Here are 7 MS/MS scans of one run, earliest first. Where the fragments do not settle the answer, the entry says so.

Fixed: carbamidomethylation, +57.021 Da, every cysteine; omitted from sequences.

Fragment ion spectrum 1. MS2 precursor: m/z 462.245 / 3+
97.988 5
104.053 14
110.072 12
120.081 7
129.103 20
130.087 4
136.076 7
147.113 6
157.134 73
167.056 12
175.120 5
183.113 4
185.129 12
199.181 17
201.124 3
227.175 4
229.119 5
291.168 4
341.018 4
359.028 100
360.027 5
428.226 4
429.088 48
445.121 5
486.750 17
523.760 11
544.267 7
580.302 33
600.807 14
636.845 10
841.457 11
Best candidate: KFHMENVVPQR
Conf.: 0.40
Close rivals: none of these, probability 0.60
What each peak is:
97.988 5 unknown
104.053 14 immonium M
110.072 12 immonium H
120.081 7 immonium F
129.103 20 unknown
130.087 4 unknown
136.076 7 unknown
147.113 6 unknown
157.134 73 unknown
167.056 12 unknown
175.120 5 y1
183.113 4 unknown
185.129 12 unknown
199.181 17 unknown
201.124 3 unknown
227.175 4 unknown
229.119 5 unknown
291.168 4 unknown
341.018 4 unknown
359.028 100 unknown
360.027 5 unknown
428.226 4 unknown
429.088 48 unknown
445.121 5 unknown
486.750 17 y8^2+
523.760 11 unknown
544.267 7 b4
580.302 33 unknown
600.807 14 unknown
636.845 10 unknown
841.457 11 y7

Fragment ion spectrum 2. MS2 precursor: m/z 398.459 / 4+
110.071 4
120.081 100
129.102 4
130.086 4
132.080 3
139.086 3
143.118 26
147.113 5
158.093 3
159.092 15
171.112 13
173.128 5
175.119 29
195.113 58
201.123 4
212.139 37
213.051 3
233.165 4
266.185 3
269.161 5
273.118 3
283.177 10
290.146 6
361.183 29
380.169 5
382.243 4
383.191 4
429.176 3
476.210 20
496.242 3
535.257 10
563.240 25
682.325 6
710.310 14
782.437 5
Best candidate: no reliable match

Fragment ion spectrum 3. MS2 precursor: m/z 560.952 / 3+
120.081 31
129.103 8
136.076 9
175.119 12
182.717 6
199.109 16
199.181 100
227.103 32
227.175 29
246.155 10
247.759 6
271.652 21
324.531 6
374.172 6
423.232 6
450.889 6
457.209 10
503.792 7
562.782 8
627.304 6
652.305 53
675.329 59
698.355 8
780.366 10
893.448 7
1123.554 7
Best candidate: no reliable match

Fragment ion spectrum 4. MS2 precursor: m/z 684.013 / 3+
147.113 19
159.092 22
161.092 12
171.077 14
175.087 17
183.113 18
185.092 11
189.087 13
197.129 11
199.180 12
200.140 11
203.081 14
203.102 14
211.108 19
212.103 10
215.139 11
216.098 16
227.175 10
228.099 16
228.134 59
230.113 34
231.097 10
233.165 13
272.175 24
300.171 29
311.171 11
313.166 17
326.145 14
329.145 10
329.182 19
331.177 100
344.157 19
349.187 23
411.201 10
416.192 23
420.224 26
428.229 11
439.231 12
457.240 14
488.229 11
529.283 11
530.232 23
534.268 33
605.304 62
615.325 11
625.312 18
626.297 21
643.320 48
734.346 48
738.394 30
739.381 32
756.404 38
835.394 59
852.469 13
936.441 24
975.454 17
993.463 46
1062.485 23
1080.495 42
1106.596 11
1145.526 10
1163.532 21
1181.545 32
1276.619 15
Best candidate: unknown

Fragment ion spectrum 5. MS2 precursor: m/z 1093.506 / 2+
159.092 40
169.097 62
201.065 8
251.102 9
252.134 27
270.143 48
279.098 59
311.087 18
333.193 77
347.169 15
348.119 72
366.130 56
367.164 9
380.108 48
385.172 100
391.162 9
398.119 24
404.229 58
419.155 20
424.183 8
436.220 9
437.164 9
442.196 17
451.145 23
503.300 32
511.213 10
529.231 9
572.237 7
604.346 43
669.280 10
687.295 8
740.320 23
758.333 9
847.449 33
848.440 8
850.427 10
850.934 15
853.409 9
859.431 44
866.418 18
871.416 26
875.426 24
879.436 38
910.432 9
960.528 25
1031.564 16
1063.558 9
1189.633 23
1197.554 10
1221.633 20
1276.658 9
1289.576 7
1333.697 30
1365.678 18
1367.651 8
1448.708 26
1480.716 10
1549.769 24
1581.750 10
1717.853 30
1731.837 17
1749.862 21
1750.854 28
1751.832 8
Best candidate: no confident match

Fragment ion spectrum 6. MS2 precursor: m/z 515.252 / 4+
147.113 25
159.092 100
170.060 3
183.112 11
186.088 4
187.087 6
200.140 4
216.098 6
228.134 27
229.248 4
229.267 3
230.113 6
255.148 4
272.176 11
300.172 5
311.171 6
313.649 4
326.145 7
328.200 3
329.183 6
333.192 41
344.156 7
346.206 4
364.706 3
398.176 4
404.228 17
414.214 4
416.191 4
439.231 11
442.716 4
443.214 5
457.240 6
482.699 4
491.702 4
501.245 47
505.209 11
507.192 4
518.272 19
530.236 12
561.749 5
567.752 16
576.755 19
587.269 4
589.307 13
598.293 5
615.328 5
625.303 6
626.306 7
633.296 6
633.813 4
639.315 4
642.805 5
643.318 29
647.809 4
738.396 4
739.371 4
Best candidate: none found

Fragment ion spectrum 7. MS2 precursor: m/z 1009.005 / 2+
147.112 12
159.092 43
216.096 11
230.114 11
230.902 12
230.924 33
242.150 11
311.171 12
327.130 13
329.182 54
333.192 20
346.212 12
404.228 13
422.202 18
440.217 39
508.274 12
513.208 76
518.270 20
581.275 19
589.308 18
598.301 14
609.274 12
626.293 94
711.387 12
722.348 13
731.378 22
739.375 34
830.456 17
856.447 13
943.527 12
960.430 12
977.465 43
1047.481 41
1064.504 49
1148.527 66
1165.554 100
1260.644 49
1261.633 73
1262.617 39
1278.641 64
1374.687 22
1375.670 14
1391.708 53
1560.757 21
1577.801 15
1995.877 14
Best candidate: unknown

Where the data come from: This sample is of Caenorhabditis elegans origin. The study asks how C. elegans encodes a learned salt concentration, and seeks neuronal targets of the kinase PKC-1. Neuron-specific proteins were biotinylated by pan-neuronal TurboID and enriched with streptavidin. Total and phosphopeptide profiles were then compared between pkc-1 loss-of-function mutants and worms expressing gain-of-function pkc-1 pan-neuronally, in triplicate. Sample details: material: whole animals, neuronal proteins labelled by TurboID; genotype: pan-neuronal pkc-1(A160E) gain of function; pan-neuronal TurboID; time: young adult; extract: streptavidin-enriched proteins, total peptides. Protease used: trypsin. The spectra come from Q Exactive HF, and fragmentation was by HCD.